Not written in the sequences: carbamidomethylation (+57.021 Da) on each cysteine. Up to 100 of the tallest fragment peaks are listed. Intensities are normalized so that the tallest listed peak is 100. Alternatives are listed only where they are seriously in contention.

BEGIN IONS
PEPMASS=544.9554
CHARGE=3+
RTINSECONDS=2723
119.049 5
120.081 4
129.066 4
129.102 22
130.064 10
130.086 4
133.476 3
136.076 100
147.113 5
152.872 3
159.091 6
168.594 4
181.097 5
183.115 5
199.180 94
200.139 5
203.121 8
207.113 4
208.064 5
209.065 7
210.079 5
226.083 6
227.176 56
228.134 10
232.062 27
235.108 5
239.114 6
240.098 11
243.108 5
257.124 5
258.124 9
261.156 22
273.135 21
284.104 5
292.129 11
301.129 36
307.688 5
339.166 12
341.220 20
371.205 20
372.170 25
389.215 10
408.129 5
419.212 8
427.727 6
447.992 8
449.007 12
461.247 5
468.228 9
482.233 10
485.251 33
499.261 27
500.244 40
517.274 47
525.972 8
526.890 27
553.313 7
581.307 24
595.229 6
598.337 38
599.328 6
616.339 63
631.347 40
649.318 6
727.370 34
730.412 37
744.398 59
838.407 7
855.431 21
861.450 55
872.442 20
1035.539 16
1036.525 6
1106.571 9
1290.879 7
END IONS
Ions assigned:
136.076  imm Y
199.180  a2
616.339  y5
744.398  y6
227.176  b2
517.274  y4
500.244  y4-NH3
598.337  b5
301.129  NW internal
727.370  y6-NH3
485.251  LNWA internal
499.261  y4-H2O
372.170  NWA internal
581.307  b5-NH3
129.102  y1-H2O
261.156  y2
273.135  NW-CO internal
855.431  y7-NH3
341.220  b3
371.205  y3-H2O
1035.539  y8
292.129  YQ internal
228.134  LN internal
389.215  y3
1106.571  y9
258.124  WA internal
159.091  imm W
257.124  QQ internal
235.108  AY internal
147.113  y1
243.108  QN internal
200.139  LN-CO internal
130.086  y1-NH3
207.113  AY-CO internal
What it could be:
#1 LLNWAYQQVQQNK, 99%
Molecular formula: C74H113N21O21 | Mass error: +1.5 ppm | Residues the ladder does not order: Y6-Q7

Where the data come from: In terms of species, the sample is from Homo sapiens. Enzyme: trypsin. Fragmentation type: HCD.